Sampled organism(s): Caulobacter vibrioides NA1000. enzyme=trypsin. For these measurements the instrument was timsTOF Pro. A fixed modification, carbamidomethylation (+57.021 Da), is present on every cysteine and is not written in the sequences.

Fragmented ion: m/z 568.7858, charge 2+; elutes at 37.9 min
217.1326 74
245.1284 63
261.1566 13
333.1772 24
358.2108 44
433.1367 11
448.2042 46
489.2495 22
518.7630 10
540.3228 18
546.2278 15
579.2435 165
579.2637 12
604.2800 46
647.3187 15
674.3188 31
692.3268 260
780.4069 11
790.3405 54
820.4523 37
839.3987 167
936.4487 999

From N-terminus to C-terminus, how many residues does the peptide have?
Residues: 10.

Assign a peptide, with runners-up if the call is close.
TVPFLMDADK (high)

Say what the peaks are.
936.4487 y(8)+; 692.3268 y(6)+; 839.3987 y(7)+; 579.2435 y(5)+; 217.1326 PF-CO internal; 245.1284 PF internal; 448.2042 y(4)+; 604.2800 PFLMD internal; 358.2108 PFL internal; 674.3188 y(6)-H2O+; 333.1772 y(3)+; 489.2495 PFLM internal; 540.3228 b(5)-H2O+; 433.1367 MDAD internal

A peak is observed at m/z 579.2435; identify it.
m/z: 579.2435 | Ion: y(5)+ | Description: the last 5 residues (MDADK), charge 1+